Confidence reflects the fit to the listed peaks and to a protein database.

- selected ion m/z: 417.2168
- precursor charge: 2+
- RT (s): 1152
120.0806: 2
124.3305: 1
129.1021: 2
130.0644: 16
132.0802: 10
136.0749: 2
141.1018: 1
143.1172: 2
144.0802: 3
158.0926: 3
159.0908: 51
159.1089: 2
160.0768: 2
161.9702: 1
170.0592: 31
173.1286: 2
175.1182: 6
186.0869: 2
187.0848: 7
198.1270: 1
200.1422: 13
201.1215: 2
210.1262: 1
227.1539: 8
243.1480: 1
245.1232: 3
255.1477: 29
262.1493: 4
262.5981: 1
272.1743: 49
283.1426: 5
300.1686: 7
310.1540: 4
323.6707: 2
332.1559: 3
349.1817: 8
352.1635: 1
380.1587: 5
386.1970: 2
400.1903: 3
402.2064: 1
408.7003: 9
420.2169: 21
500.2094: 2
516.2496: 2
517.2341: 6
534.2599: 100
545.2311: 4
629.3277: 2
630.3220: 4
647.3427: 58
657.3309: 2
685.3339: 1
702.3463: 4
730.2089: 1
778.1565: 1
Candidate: WLNASSR
Match confidence: secure, 99%
Competing matches: nothing close
Modifications: none; Molecular formula: C36H56N12O11; Theoretical neutral mass: 832.4192 Da; Precursor error: -0.1 ppm; Explained intensity: 66%; Bond coverage: 6 of 6; Source protein: Paired amphipathic helix protein sin-3 (sin-3, A5JYW9); Protein positions: 906-912; Organism: Caenorhabditis elegans; Neutral mass: 832.419 Da; Order not fixed by the main ion series: none
Fragment matches:
ion	m/z
y1-17	158.0926
W immonium	159.0908
y1	175.1182
internal-NA	186.0869
y2-17	245.1232
y2	262.1493
a2	272.1743
b2	300.1686
y3-17	332.1559
y3	349.1817
y4-18	402.2064
prec-17^2	408.7003
y4	420.2169
y5-18	516.2496
y5-17	517.2341
y5	534.2599
y6-18	629.3277
y6-17	630.3220
y6	647.3427

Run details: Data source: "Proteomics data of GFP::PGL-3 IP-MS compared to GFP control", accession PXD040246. Sample from Caenorhabditis elegans. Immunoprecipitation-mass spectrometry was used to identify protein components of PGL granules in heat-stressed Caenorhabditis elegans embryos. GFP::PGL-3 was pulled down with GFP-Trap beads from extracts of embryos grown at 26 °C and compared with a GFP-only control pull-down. The sample: material: embryos; treatment: heat stress (26 °C); extract: GFP-Trap immunoprecipitation. enzyme=trypsin. Spectra were recorded on Orbitrap Exploris 480 using HCD fragmentation.